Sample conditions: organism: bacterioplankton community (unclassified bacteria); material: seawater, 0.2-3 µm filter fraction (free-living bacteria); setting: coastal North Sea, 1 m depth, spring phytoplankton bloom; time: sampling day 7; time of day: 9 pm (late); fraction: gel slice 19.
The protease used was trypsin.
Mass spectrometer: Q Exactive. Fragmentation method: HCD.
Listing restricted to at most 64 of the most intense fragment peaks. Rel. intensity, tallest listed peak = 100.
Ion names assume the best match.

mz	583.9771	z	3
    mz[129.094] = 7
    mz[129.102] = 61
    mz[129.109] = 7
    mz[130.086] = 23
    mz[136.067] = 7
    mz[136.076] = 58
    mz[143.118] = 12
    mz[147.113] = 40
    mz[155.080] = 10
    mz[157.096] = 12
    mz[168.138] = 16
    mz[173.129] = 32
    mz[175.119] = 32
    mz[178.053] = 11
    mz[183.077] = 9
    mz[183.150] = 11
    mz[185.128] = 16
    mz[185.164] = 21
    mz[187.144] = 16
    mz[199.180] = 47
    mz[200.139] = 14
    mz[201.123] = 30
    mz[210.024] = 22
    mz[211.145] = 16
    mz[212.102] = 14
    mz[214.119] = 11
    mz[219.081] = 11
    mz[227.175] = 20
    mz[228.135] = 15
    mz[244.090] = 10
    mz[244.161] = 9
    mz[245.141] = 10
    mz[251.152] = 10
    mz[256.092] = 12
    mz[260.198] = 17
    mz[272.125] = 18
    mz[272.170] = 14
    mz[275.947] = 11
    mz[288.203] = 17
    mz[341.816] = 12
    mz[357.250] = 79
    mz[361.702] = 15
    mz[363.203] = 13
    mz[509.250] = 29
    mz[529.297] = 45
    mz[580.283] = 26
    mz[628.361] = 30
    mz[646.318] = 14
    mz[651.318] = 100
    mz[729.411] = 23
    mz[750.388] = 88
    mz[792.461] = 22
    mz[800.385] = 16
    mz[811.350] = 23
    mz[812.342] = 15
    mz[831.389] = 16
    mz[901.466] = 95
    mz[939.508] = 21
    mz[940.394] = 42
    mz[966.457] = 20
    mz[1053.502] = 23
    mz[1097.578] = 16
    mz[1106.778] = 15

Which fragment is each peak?
  147.113 y1
  260.198 y2
  357.250 y3
  529.297 y5
  628.361 y6
  729.411 y7
  901.466 y9
  509.250 b5
  580.283 b6
  651.318 b7
  750.388 b8
  129.102 y1-H2O
  130.086 y1-NH3
  214.119 int AAA
  272.125 int VGD

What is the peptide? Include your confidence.
1) SNVHAAAVVGDTVGDPLK (confident)

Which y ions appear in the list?
y1, y2, y3, y5, y6, y7 and y9.